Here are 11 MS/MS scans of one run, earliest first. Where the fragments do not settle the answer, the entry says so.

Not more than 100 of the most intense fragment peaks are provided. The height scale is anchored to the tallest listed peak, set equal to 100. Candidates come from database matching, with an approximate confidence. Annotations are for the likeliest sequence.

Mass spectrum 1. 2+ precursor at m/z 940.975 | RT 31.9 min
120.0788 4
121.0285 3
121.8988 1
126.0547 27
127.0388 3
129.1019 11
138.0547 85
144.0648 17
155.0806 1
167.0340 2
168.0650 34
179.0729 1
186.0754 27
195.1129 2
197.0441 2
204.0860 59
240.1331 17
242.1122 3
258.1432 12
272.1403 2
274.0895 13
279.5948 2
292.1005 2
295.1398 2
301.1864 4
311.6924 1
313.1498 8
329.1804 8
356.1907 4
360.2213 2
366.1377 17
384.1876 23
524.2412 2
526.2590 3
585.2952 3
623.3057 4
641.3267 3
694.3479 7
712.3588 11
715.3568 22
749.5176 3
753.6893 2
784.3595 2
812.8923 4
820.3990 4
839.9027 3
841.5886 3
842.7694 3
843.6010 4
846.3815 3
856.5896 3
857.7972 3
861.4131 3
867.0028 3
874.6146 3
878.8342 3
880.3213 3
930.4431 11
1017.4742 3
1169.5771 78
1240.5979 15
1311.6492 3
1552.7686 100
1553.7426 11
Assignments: y7 at 715.3568 | y10 +GSA at 930.4431 | y13 +PAA at 1169.5771 | y13++ at 585.2952 | y14 +A at 1240.5979 | y15 +A at 1311.6492 | y18 +PGS at 1552.7686 | b3 +VSA at 258.1432 | b4 +A at 329.1804 | b8 at 641.3267 | b9 +A at 712.3588 | y1-H2O at 129.1019 | b3-H2O at 240.1331 | b8-H2O at 623.3057 | b9-H2O at 694.3479 | a4 at 301.1864 | PG internal at 155.0806 | PGS internal at 242.1122 | APGS internal at 313.1498 | PGSAA internal at 384.1876
Suggested sequence: VSAAPGSAAPAAGSAPAAAEEK (strong)

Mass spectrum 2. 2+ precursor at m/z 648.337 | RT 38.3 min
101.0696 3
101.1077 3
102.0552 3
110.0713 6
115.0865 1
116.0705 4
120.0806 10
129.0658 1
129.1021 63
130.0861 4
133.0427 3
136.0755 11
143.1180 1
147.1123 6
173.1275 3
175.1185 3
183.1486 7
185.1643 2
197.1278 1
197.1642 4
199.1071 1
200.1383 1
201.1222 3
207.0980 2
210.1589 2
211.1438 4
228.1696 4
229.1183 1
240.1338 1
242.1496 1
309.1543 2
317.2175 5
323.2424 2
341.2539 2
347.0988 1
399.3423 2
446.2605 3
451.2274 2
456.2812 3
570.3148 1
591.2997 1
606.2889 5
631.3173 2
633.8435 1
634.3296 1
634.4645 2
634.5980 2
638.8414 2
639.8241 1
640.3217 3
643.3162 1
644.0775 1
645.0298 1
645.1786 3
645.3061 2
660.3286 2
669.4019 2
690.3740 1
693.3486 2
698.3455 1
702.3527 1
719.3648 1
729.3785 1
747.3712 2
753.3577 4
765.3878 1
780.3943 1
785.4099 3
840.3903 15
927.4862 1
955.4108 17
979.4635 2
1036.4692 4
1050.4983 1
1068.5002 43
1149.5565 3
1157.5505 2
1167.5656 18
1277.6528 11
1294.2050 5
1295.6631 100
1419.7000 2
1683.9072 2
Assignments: y1 +K at 147.1123 | y3 +GL at 317.2175 | y4 +E at 446.2605 | y5 +C[+57.0215] at 606.2889 | y6 +F at 753.3577 | y7 +S at 840.3903 | y8 +D at 955.4108 | y9 +L at 1068.5002 | y10 +V at 1167.5656 | b2 +KV at 228.1696 | b3 +L at 341.2539 | b4 +D at 456.2812 | b6 +SF at 690.3740 | b9 +C[+57.0215]EG at 1036.4692 | b10 +L at 1149.5565 | y1-H2O at 129.1021 | y1-NH3 at 130.0861 | y9-H2O at 1050.4983 | b2-H2O at 210.1589 | b2-NH3 at 211.1438 | b3-H2O at 323.2424 | a1 at 101.1077 | precursor-NH3++ at 639.8241 | precursor at 1295.6631 | C[+57.0215]EG internal at 347.0988 | Imm-E at 102.0552 | Imm-F at 120.0806 | Imm-C(cam) at 133.0427
Suggested sequence: KVLDSFC[+57.0215]EGLK (very strong)

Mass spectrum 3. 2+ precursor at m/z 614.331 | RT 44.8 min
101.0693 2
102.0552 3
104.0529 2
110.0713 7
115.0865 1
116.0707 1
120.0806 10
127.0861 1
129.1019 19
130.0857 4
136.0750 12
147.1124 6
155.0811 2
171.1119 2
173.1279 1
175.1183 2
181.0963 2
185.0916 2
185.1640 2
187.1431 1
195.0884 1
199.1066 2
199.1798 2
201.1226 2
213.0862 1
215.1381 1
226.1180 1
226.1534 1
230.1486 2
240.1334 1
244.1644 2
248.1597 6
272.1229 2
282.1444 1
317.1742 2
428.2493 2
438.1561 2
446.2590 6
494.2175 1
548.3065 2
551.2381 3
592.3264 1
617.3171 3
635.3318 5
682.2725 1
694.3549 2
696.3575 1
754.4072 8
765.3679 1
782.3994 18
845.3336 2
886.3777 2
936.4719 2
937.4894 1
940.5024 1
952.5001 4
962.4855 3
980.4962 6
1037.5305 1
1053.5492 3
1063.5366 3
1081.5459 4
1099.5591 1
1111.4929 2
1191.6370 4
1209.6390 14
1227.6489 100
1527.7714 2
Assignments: y1 +K at 147.1124 | y2 +T at 248.1597 | y4 +PT at 446.2590 | y8 at 940.5024 | b5 at 635.3318 | b6 +F at 782.3994 | b8 +PT at 980.4962 | b9 +T at 1081.5459 | y1-H2O at 129.1019 | y1-NH3 at 130.0857 | y2-H2O at 230.1486 | y4-H2O at 428.2493 | y9-H2O at 1053.5492 | b5-H2O at 617.3171 | b6-NH3 at 765.3679 | b8-H2O at 962.4855 | b9-H2O at 1063.5366 | a6 at 754.4072 | a8 at 952.5001 | precursor at 1227.6489 | Imm-M at 104.0529 | Imm-F at 120.0806
Suggested sequence: RMFLSFPTTK (very strong)

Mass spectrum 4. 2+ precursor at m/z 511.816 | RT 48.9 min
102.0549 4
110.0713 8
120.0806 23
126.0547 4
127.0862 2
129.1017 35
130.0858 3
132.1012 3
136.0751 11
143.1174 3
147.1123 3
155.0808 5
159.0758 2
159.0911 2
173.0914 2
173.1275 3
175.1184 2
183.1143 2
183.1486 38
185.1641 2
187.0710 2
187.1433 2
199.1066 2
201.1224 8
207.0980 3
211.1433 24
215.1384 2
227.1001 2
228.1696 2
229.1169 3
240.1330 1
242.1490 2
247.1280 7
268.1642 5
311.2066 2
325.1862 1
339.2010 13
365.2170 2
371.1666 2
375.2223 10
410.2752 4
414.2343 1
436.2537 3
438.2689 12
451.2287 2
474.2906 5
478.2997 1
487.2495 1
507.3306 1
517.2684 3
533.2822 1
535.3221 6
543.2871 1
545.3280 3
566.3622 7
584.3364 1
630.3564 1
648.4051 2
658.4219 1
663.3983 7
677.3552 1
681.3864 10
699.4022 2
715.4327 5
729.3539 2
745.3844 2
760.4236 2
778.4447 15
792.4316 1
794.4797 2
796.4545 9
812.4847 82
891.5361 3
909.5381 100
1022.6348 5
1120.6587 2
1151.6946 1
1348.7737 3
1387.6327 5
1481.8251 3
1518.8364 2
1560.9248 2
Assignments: y1 +L at 132.1012 | y2 +D at 247.1280 | y3 +K at 375.2223 | y4 +V at 474.2906 | y5 +A at 545.3280 | y7 +GL at 715.4327 | y8 +P at 812.4847 | y9 +P at 909.5381 | b2 +LP at 211.1433 | b4 +PG at 365.2170 | b5 +L at 478.2997 | b7 +AV at 648.4051 | y2-H2O at 229.1169 | y8-H2O at 794.4797 | a2 at 183.1486 | PG-CO internal at 127.0862 | PG internal at 155.0808 | VK internal at 228.1696 | GLA internal at 242.1490 | PGL internal at 268.1642 | PGLA internal at 339.2010 | AVKD internal at 414.2343 | PPGLA internal at 436.2537 | PGLAV internal at 438.2689 | PPGLAV internal at 535.3221 | PGLAVK internal at 566.3622
Suggested sequence: LPPGLAVKDL (very strong)

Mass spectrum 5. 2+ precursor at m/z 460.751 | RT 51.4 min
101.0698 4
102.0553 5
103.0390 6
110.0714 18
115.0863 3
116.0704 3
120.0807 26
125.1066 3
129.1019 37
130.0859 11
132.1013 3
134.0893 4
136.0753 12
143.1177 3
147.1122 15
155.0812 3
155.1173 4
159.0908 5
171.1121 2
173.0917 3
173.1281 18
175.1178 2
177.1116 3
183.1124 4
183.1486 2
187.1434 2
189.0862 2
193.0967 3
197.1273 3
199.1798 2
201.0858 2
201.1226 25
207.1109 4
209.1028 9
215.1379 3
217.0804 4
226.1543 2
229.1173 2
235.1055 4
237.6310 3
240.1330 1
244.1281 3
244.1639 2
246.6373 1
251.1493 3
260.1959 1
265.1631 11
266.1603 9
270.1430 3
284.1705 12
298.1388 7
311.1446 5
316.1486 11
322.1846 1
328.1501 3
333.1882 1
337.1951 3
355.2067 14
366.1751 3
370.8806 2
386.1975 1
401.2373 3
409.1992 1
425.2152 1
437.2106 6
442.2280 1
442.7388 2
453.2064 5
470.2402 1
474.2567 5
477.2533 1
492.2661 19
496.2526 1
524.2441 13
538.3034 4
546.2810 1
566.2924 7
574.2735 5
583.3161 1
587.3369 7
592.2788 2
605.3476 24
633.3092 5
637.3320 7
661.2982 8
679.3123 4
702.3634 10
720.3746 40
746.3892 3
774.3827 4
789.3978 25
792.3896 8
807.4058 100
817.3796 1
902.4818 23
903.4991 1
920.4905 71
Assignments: y1 +K at 147.1122 | y2 +H at 284.1705 | y3 +A at 355.2067 | y4 +H at 492.2661 | y4++ at 246.6373 | y5 +L at 605.3476 | y6 +D at 720.3746 | y7 +S at 807.4058 | b2 +LS at 201.1226 | b3 +D at 316.1486 | b5 +LH at 566.2924 | b6 +A at 637.3320 | b7 +H at 774.3827 | y1-H2O at 129.1019 | y1-NH3 at 130.0859 | y2-H2O at 266.1603 | y3-H2O at 337.1951 | y4-H2O at 474.2567 | y6-H2O at 702.3634 | y7-H2O at 789.3978 | b2-H2O at 183.1124 | b3-H2O at 298.1388 | a2 at 173.1281 | a7 at 746.3892 | precursor at 920.4905 | HA internal at 209.1028 | DL internal at 229.1173 | LH internal at 251.1493 | LHA internal at 322.1846 | DLH internal at 366.1751 | DLHA internal at 437.2106 | SDLH internal at 453.2064 | Imm-H at 110.0714
Suggested sequence: LSDLHAHK (very strong)

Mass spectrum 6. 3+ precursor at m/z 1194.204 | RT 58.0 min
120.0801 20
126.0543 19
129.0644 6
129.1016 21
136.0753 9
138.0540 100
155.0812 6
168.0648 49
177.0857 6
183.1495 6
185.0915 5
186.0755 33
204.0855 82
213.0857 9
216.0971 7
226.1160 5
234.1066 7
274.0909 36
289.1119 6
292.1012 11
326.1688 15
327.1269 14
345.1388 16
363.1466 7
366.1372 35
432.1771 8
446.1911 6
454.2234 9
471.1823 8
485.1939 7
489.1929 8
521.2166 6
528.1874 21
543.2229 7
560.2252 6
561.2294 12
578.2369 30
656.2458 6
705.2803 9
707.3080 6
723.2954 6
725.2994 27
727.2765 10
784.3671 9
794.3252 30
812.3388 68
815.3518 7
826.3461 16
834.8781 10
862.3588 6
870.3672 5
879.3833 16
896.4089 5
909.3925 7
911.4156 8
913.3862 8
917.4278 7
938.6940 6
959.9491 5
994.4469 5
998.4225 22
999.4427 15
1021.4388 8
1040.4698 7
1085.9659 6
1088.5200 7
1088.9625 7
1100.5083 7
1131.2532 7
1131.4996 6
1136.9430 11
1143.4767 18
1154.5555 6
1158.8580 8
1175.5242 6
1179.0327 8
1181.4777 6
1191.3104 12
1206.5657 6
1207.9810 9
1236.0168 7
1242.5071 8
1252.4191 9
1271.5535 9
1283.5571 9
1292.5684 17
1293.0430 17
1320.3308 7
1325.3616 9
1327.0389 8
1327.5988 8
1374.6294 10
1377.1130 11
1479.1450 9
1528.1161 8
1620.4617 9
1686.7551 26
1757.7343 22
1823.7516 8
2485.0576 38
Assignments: none made
Suggested sequence: not identified

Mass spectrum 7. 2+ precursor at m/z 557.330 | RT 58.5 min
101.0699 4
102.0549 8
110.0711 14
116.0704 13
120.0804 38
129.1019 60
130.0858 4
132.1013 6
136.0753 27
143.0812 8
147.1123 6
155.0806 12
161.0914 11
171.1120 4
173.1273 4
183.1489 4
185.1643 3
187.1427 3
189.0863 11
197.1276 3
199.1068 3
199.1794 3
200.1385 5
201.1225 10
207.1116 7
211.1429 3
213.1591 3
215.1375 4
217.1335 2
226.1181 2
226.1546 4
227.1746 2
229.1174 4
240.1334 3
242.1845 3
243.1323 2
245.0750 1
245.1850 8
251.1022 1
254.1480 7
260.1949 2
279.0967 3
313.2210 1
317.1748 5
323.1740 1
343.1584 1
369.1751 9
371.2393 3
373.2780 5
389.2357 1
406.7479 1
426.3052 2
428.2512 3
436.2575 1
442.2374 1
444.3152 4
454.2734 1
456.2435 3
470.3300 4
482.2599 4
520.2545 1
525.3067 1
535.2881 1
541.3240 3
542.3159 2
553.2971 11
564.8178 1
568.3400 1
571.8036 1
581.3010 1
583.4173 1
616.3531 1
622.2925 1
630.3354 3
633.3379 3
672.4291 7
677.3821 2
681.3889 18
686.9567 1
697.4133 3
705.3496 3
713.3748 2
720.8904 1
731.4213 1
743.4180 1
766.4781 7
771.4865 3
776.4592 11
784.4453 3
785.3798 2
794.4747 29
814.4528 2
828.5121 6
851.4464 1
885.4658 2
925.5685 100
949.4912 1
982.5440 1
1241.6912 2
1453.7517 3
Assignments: y1 +L at 132.1013 | y2 +I at 245.1850 | y3 +K at 373.2780 | y4 +A at 444.3152 | y6 +DL at 672.4291 | y7 +V at 771.4865 | y8 +G at 828.5121 | y9 +P at 925.5685 | b2 +ST at 189.0863 | b4 +PG at 343.1584 | b10 at 982.5440 | y2-H2O at 227.1746 | y4-H2O at 426.3052 | y9-H2O++ at 454.2734 | b9-H2O at 851.4464 | a2 at 161.0914 | PGV internal at 254.1480 | LAK internal at 313.2210 | PGVD internal at 369.1751 | DLAK internal at 428.2512 | PGVDL internal at 482.2599 | PGVDLA internal at 553.2971
Suggested sequence: STPGVDLAKIL (very strong)

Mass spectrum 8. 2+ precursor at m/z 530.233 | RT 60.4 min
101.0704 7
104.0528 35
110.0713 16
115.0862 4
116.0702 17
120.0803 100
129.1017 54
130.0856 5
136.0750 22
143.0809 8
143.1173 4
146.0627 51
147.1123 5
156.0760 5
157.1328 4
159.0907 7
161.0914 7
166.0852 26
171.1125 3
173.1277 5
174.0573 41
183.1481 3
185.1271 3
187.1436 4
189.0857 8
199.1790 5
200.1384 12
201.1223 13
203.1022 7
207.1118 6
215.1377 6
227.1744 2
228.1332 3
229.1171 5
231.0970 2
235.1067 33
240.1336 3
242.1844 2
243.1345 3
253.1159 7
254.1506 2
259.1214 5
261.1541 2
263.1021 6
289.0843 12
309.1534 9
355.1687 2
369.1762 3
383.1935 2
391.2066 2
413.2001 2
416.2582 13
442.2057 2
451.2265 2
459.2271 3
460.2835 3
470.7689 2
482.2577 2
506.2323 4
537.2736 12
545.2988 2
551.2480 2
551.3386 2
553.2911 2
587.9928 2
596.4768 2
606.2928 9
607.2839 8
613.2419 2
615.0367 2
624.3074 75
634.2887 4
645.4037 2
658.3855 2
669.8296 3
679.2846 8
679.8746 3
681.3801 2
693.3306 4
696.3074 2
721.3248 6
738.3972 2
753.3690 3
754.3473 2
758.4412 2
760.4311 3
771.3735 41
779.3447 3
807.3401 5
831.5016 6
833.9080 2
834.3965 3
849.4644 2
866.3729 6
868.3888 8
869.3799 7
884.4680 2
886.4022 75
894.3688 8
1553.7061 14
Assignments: y1 +F at 166.0852 | y2 +S at 253.1159 | y4 +RQ at 537.2736 | y5 +S at 624.3074 | y6 +F at 771.3735 | y7 +D at 886.4022 | b1 +[+42.0106]-M at 174.0573 | b2 +D at 289.0843 | b5 +FSR at 679.2846 | b6 +Q at 807.3401 | b7 +S at 894.3688 | y2-H2O at 235.1067 | y5-H2O at 606.2928 | y5-NH3 at 607.2839 | y6-H2O at 753.3690 | y6-NH3 at 754.3473 | y7-H2O at 868.3888 | y7-NH3 at 869.3799 | a1 at 146.0627 | a6 at 779.3447 | a7 at 866.3729 | DF internal at 263.1021 | FSR internal at 391.2066 | SRQS internal at 459.2271 | DFSR internal at 506.2323 | Imm-Q at 101.0704 | Imm-M at 104.0528 | Imm-F at 120.0803
Suggested sequence: [+42.0106]-MDFSRQSF (very strong)

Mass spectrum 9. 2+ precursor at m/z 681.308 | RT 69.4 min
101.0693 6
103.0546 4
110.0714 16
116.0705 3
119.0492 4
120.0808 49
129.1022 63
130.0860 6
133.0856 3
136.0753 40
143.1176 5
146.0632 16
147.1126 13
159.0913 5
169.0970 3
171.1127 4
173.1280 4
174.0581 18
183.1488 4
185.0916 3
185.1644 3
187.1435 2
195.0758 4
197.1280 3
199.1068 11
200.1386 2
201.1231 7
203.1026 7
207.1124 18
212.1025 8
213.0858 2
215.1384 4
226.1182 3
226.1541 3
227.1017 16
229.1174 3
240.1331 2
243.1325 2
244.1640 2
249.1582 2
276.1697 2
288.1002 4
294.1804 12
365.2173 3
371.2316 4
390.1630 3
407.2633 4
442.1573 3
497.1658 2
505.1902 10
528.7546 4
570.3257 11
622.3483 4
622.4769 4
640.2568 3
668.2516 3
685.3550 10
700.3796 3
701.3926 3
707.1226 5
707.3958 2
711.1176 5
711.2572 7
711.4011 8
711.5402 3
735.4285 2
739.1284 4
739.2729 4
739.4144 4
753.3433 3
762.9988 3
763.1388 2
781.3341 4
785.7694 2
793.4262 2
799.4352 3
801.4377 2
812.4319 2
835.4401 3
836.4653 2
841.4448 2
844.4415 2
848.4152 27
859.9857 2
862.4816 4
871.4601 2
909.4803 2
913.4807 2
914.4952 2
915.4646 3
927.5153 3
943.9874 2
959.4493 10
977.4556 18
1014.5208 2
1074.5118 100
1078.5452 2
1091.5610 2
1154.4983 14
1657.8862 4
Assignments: y1 +K at 147.1126 | y2 +F at 294.1804 | y3 +L at 407.2633 | y4 +Y at 570.3257 | y5 +D at 685.3550 | y6 +Y at 848.4152 | y7 +E at 977.4556 | y8 +P at 1074.5118 | b1 +[+42.0106]-M at 174.0581 | b2 +N at 288.1002 | y1-H2O at 129.1022 | y1-NH3 at 130.0860 | y2-H2O at 276.1697 | y7-H2O at 959.4493 | y8-H2O++ at 528.7546 | b4-NH3 at 497.1658 | a1 at 146.0632 | PE-CO internal at 199.1068 | NP internal at 212.1025 | PE internal at 227.1017 | PEY internal at 390.1630 | YDY internal at 442.1573 | PEYD internal at 505.1902 | PEYDY internal at 668.2516 | PEYDYL internal at 781.3341 | Imm-F at 120.0808 | Imm-Y at 136.0753
Suggested sequence: [+42.0106]-MNPEYDYLFK (very strong)

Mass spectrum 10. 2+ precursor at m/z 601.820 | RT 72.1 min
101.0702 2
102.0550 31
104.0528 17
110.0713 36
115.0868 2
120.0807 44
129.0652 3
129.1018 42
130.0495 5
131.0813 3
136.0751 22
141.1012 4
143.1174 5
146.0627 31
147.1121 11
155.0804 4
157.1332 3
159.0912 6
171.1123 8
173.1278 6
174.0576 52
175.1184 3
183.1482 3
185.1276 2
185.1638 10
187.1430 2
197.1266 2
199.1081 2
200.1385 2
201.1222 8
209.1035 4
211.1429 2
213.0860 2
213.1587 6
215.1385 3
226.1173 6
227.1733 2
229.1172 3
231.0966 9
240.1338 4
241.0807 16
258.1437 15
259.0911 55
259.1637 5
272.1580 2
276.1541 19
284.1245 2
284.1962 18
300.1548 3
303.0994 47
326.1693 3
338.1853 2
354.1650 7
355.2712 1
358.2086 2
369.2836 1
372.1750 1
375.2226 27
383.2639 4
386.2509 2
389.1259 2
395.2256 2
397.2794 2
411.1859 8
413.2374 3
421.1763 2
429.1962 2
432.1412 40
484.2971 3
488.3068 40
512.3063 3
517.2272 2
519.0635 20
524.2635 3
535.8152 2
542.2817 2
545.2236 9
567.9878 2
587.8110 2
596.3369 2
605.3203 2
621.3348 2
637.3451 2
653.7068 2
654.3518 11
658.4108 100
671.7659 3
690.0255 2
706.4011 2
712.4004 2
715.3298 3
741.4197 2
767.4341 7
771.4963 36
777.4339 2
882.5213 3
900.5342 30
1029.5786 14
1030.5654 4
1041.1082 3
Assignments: y1 +K at 147.1121 | y2 +E at 276.1541 | y3 +V at 375.2226 | y4 +L at 488.3068 | y6 +GI at 658.4108 | y7 +I at 771.4963 | y7++ at 386.2509 | y8 +E at 900.5342 | y9 +E at 1029.5786 | b1 +[+42.0106]-M at 174.0576 | b2 +E at 303.0994 | b3 +E at 432.1412 | b4 +I at 545.2236 | b6 +GI at 715.3298 | y1-H2O at 129.1018 | y2-H2O at 258.1437 | y8-H2O at 882.5213 | a1 at 146.0627 | a4 at 517.2272 | IG-CO internal at 143.1174 | IG internal at 171.1123 | LV-CO internal at 185.1638 | VE-CO internal at 201.1222 | LV internal at 213.1587 | IL internal at 227.1733 | VE internal at 229.1172 | EE-CO internal at 231.0966 | EE-H2O internal at 241.0807 | EE internal at 259.0911 | IGI internal at 284.1962 | EIG internal at 300.1548 | EEI-H2O internal at 354.1650 | EEI internal at 372.1750 | GILV internal at 383.2639 | IGIL internal at 397.2794 | EIGI internal at 413.2374 | EEIG internal at 429.1962 | Imm-E at 102.0550 | Imm-M at 104.0528
Suggested sequence: [+42.0106]-MEEIGILVEK (very strong)

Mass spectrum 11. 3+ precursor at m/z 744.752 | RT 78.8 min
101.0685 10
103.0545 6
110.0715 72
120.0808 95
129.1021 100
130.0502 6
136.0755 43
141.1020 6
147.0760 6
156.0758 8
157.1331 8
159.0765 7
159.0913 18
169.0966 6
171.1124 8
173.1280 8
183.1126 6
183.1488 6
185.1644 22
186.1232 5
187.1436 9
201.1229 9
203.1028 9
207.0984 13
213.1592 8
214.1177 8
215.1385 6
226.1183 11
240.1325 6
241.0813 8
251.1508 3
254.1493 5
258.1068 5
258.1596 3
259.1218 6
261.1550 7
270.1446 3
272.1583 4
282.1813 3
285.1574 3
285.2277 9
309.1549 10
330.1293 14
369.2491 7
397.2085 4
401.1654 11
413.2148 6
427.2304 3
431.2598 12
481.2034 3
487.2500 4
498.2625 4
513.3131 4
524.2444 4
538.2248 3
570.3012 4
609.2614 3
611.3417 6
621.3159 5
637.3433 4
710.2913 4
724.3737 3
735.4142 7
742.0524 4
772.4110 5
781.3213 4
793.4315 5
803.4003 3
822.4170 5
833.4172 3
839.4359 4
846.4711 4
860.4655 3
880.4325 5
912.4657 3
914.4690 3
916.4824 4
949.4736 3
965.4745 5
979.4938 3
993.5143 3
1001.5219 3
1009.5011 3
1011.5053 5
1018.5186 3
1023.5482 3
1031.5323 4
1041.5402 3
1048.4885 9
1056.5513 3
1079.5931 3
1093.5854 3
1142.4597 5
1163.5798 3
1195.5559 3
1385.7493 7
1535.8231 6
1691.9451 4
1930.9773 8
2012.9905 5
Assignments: none made
Suggested sequence: no peptide assigned

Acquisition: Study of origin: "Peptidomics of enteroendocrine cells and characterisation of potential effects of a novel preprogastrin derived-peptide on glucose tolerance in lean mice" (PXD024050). Sample species: Mus musculus. Digestion protocol: none (no protease). Instrument used: Q Exactive.